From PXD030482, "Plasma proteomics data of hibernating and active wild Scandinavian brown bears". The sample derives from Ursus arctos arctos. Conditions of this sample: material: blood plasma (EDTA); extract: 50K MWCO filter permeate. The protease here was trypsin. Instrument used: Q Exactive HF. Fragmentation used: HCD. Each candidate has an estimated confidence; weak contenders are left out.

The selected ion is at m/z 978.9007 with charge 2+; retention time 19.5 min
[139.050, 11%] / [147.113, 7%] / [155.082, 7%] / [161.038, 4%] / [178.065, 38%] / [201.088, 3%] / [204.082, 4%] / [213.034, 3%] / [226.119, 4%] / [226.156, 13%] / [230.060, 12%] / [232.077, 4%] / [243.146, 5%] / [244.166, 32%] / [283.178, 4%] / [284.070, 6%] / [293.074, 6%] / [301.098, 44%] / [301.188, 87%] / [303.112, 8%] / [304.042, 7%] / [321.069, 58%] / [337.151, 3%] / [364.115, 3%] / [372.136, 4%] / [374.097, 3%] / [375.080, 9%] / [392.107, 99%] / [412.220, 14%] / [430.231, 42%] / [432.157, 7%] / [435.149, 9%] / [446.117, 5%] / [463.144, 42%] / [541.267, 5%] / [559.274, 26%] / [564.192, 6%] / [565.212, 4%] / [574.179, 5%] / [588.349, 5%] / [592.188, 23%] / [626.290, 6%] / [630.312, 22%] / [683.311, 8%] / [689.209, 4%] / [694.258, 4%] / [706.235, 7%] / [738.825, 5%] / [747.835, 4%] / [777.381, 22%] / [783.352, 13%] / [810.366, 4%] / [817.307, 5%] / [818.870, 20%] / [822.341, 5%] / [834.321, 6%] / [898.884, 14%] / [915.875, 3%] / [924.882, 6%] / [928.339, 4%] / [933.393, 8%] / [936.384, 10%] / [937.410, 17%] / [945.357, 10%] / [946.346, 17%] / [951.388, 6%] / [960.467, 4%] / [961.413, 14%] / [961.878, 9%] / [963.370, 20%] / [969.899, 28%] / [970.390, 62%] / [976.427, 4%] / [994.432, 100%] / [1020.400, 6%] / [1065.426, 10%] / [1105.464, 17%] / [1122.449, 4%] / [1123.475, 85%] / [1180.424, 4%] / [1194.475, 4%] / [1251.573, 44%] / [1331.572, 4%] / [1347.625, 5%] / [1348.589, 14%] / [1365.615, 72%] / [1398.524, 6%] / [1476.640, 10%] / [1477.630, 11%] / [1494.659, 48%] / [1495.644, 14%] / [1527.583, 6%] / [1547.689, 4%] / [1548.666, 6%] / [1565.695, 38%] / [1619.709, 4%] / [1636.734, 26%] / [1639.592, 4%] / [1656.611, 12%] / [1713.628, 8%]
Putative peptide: C(+57.02)C(+57.02)AAENKEGC(+57.02)FAEEGPK - 0.99
Mods: carbamidomethylation on C1, carbamidomethylation on C2 and carbamidomethylation on C10
Elemental formula: C78H121N23O30S3
Theoretical neutral mass: 1955.7812 Da
Precursor mass error: +2.9 ppm
Intensity explained: 83%
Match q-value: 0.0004
Neutral mass: 1955.787 Da
Identified fragments: {"147.113": "y1+", "244.166": "y2+", "301.188": "y3+", "430.231": "y4+", "559.274": "y5+", "630.312": "y6+", "777.381": "y7+", "937.410": "y8+", "994.432": "y9+", "1123.475": "y10+", "1251.573": "y11+", "626.290": "y11++", "1365.615": "y12+", "683.311": "y12++", "1494.659": "y13+", "747.835": "y13++", "1565.695": "y14+", "783.352": "y14++", "1636.734": "y15+", "818.870": "y15++", "898.884": "y16++", "321.069": "b2+", "392.107": "b3+", "463.144": "b4+", "592.188": "b5+", "706.235": "b6+", "834.321": "b7+", "963.370": "b8+", "1020.400": "b9+", "1180.424": "b10+", "1398.524": "b12+", "1527.583": "b13+", "1656.611": "b14+", "1713.628": "b15+", "226.156": "y2-H2O+", "283.178": "y3-H2O+", "412.220": "y4-H2O+", "541.267": "y5-H2O+", "976.427": "y9-H2O+", "1105.464": "y10-H2O+", "1348.589": "y12-NH3+", "1476.640": "y13-H2O+", "1477.630": "y13-NH3+", "738.825": "y13-H2O++", "1547.689": "y14-H2O+", "1548.666": "y14-NH3+", "1619.709": "y15-NH3+", "374.097": "b3-H2O+", "574.179": "b5-H2O+", "689.209": "b6-NH3+", "817.307": "b7-NH3+", "945.357": "b8-H2O+", "946.346": "b8-NH3+", "1639.592": "b14-NH3+", "293.074": "a2+", "364.115": "a3+", "435.149": "a4+", "564.192": "a5+", "969.899": "prec-H2O++", "970.390": "prec-NH3++", "155.082": "int(GP)", "201.088": "int(AE)", "204.082": "int(C(+57.02)A-CO)", "232.077": "int(C(+57.02)A)", "243.146": "int(NK)", "303.112": "int(C(+57.02)AA)", "432.157": "int(C(+57.02)AAE)"}